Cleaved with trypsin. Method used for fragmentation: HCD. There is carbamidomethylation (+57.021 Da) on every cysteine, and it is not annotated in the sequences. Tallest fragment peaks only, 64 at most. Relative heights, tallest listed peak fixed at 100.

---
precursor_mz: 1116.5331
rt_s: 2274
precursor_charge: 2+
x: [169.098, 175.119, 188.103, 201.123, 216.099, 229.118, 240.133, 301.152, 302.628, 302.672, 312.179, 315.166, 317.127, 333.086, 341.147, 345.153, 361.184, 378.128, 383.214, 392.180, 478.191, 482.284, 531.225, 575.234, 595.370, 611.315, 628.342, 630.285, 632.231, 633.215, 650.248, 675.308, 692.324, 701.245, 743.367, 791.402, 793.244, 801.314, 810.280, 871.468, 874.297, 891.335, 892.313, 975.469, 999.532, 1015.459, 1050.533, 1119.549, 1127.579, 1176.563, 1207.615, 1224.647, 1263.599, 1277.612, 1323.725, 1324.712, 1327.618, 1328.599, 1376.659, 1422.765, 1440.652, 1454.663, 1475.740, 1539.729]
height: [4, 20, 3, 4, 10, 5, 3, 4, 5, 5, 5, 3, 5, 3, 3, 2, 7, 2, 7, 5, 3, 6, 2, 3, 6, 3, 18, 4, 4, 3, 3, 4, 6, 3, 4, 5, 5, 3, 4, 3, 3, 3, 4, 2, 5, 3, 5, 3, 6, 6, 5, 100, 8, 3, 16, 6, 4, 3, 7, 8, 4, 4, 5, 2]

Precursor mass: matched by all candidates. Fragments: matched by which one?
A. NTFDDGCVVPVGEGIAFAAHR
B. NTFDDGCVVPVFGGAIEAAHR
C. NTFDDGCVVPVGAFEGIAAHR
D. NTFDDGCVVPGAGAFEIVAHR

Option: D; peptide: NTFDDGCVVPGAGAFEIVAHR.

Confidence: 99%
Marked peaks: 175.119 (y1), 312.179 (y2), 383.214 (y3), 482.284 (y4), 595.370 (y5), 871.468 (y7), 999.532 (y9), 1127.579 (y11), 1224.647 (y12), 1323.725 (y13), 1422.765 (y14), 216.099 (b2), 478.191 (b4), 650.248 (b6), 810.280 (b7), 1207.615 (y12-NH3), 345.153 (b3-H2O), 632.231 (b6-H2O), 633.215 (b6-NH3), 793.244 (b7-NH3), 891.335 (b8-H2O), 892.313 (b8-NH3), 188.103 (a2), 317.127 (int(GCV)), 333.086 (int(DGC)), 378.128 (int(FDD))
Looks chimeric with: DLYSNVVLSGGSTM(ox)YPGIADR, 2+, precursor 1116.03. Ions: 229.118 (b2), 361.184 (y3), 392.180 (b3), 628.342 (y6), 692.324 (b6), 791.402 (y7)